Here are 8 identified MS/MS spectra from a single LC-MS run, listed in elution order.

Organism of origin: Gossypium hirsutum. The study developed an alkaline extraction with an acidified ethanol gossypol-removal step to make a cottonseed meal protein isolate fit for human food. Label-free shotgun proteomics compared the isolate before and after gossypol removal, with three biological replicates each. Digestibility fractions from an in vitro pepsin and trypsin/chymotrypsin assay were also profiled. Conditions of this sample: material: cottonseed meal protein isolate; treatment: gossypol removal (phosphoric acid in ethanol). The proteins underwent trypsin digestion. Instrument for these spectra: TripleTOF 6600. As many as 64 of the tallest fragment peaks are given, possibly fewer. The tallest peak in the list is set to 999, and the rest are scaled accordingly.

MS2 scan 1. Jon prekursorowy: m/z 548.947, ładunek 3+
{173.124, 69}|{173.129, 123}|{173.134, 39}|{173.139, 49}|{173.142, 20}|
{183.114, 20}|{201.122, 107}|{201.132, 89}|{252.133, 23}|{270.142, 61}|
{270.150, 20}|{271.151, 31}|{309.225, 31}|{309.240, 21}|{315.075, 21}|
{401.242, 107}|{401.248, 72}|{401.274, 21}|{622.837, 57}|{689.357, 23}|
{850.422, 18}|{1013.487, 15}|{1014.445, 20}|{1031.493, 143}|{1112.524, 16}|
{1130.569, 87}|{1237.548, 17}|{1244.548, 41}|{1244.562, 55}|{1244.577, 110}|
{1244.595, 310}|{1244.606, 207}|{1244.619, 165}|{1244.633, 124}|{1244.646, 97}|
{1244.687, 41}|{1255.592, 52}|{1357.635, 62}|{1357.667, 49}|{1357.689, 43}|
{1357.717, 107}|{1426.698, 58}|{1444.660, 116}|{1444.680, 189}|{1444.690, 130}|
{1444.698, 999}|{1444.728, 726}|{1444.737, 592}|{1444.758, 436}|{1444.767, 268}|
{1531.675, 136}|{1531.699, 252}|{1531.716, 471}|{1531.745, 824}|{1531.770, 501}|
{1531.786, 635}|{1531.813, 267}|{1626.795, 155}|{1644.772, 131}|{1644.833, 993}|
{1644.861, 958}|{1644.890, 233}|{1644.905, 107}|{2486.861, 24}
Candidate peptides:
1. LSSINVENVEDNRR, 90%
Calculated mass: 1643.8227 Da
Peak identities:
- 173.13: a2
- 183.11: b2-H2O
- 201.12: b2
- 270.14: b3-H2O
- 401.24: b4
- 1013.49: y8-H2O
- 1014.45: y8-NH3
- 1031.49: y8
- 1112.52: y9-H2O
- 1130.57: y9
- 1244.60: y10
- 1357.69: y11
- 1426.70: y12-H2O
- 1444.73: y12
- 1531.75: y13
- 1644.83: parent

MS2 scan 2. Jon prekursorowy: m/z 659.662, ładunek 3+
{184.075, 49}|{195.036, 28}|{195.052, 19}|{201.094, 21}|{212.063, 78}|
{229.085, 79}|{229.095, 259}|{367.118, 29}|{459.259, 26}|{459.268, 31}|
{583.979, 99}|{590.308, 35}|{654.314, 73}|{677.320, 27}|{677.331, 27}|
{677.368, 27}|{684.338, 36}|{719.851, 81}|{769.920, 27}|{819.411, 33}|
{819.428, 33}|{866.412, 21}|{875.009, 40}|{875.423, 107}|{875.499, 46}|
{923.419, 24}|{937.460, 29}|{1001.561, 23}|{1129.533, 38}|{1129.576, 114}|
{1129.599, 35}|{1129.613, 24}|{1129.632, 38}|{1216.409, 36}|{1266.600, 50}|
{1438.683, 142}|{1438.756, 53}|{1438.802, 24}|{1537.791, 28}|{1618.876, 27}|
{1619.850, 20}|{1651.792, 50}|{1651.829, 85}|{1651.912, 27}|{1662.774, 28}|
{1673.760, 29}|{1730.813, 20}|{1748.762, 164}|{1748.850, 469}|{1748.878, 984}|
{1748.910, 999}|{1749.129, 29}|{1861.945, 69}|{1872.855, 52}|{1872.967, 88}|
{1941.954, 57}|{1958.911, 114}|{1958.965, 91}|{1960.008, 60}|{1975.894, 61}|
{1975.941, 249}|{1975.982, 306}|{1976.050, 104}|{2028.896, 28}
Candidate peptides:
1. NNPNVATHPGGVAASMAAAAR, 99%
Calculated mass: 1975.9646 Da
Peak identities:
- 212.06: b2-NH3
- 229.10: b2
- 459.27: y5
- 590.31: y6
- 677.33: y7
- 684.34: y15^2
- 719.85: y16^2
- 819.41: y9
- 866.41: b19^2
- 1129.58: y13
- 1537.79: y17
- 1651.83: y18
- 1748.88: y19

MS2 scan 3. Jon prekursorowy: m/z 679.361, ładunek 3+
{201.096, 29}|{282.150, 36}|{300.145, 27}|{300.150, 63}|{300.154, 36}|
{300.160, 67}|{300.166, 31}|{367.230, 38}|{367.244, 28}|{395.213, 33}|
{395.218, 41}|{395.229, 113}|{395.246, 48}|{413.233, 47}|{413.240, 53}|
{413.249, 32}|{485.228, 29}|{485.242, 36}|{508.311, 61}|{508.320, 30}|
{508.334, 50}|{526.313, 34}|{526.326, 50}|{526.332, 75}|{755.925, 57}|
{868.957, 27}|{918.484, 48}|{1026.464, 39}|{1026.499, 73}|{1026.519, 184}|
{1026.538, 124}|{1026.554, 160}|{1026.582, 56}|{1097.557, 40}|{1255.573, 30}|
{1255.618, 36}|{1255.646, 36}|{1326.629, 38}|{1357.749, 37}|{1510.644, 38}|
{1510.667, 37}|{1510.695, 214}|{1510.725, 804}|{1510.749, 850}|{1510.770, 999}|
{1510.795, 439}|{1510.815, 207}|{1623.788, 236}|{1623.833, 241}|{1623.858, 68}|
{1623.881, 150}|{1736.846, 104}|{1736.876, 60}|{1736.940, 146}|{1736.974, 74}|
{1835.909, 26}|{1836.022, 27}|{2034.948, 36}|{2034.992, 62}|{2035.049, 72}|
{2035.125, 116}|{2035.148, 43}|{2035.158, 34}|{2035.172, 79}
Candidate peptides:
1. EAVILPSASAAPPDEDLKGR, 90%
Calculated mass: 2035.0586 Da
Peak identities:
- 282.15: b3-H2O
- 300.15: b3
- 395.23: b4-H2O
- 413.24: b4
- 508.31: b5-H2O
- 526.33: b5
- 868.96: y17^2
- 918.48: y18^2
- 1026.52: y9
- 1097.56: y10
- 1255.62: y12
- 1510.75: y15
- 1623.83: y16
- 1736.94: y17
- 1836.02: y18

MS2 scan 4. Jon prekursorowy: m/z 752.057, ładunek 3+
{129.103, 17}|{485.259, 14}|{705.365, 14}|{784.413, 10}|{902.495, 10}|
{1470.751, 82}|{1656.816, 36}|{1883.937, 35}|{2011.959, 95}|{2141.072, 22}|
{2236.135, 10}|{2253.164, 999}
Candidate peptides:
1. IKENLADPERADIFNPQAGR, 90%
Calculated mass: 2253.1502 Da
Peak identities:
- 784.41: b7
- 902.50: y8
- 1470.75: y13
- 1656.82: y15
- 1883.94: y17
- 2141.07: y19

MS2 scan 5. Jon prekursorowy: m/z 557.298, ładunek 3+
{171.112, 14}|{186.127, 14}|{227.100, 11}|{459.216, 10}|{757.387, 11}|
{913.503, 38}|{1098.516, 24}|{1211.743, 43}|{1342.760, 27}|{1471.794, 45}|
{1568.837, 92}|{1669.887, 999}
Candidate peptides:
1. TPEMIGKPELENLAK, 90%
Calculated mass: 1668.8757 Da
Peak identities:
- 171.11: a2
- 757.39: b7
- 913.50: y8
- 1342.76: y12
- 1471.79: y13
- 1568.84: y14
- 1669.89: parent

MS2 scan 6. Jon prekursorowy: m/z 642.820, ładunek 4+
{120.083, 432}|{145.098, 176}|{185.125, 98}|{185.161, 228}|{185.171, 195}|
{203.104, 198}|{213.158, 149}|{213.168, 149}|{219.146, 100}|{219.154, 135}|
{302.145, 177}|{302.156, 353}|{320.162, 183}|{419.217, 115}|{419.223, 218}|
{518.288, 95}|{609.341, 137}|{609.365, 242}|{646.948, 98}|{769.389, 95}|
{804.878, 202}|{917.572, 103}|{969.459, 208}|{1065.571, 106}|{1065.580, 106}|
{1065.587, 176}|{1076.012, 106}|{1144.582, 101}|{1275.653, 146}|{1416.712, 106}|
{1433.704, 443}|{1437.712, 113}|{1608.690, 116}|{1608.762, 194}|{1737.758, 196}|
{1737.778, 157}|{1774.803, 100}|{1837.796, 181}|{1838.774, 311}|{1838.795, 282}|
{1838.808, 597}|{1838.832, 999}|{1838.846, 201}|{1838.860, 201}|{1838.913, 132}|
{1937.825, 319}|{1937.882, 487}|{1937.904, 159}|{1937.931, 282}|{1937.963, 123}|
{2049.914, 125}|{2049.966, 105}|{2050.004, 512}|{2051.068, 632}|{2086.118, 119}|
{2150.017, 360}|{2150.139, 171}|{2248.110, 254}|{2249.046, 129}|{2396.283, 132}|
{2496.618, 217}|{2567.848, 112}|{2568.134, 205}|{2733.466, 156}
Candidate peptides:
1. ATFVVLVTEGNGHVEM(ox)VC(cam)PHLSR, 90%
Calculated mass: 2567.2625 Da
Peak identities:
- 120.08: imm. F
- 145.10: a2
- 302.15: b3-H2O
- 320.16: b3
- 419.22: b4
- 518.29: b5
- 609.34: y5
- 769.39: y6
- 804.88: y14^2
- 969.46: y17^2
- 1608.76: y14
- 1737.78: y15
- 1838.83: y16
- 1937.90: y17
- 2150.02: y19

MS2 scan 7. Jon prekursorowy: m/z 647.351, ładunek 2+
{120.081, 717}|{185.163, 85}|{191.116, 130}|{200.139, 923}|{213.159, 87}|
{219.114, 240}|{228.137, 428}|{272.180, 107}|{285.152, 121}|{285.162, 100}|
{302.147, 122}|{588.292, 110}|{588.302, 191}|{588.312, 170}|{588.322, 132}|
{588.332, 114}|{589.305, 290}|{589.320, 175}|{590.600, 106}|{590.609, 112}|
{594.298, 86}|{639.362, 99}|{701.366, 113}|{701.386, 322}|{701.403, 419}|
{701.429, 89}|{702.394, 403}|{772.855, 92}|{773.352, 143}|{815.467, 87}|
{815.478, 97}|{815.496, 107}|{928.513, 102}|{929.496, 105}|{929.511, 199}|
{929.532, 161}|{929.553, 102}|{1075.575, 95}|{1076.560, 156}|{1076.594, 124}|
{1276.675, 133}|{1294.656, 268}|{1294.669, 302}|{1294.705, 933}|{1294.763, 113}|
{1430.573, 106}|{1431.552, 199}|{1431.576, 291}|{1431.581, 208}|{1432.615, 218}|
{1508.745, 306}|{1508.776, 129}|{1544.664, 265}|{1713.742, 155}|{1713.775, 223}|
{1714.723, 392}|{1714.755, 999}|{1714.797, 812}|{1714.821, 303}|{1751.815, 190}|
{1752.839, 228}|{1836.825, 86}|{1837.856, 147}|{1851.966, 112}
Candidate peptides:
1. FAFNLLSQTPR, 90%
Calculated mass: 1292.6877 Da
Peak identities:
- 120.08: imm. F
- 191.12: a2
- 219.11: b2
- 588.31: y5
- 701.39: y6
- 928.51: y8
- 1075.58: y9

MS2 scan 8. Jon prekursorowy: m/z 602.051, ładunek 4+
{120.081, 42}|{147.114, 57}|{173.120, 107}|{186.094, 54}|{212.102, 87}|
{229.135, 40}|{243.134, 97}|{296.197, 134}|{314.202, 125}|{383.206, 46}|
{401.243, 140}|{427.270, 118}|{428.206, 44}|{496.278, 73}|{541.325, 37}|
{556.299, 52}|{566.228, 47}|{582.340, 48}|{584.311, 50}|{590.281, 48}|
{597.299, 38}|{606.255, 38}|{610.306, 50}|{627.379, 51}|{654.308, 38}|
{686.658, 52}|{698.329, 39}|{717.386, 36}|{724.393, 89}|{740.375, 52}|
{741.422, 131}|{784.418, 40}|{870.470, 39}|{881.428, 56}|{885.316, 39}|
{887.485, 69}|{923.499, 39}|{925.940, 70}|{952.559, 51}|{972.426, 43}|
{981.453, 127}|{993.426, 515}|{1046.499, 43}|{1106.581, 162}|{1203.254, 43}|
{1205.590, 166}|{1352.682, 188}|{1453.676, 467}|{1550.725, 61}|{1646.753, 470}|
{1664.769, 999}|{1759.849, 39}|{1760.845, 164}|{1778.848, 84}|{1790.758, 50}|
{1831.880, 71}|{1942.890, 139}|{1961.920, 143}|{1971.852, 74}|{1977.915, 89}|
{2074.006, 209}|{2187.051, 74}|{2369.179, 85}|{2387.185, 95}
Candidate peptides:
1. LSILEANPNTFVLPHHC(cam)DAEK, 90%
Calculated mass: 2404.1845 Da
Peak identities:
- 120.08: imm. F
- 147.11: y1
- 243.13: internal LE
- 296.20: b3-H2O
- 314.20: b3
- 627.38: b6
- 724.39: b7-NH3
- 741.42: b7
- 981.45: y17-NH3^2
- 993.43: y8
- 1046.50: y18^2
- 1205.59: y10
- 1453.68: y12
- 1550.73: y13-NH3
- 1646.75: y14-H2O
- 1664.77: y14
- 1760.85: y15-H2O
- 1778.85: y15
- 1831.88: y16-H2O
- 1961.92: y17-NH3
- 2074.01: y18-H2O
- 2187.05: y19-H2O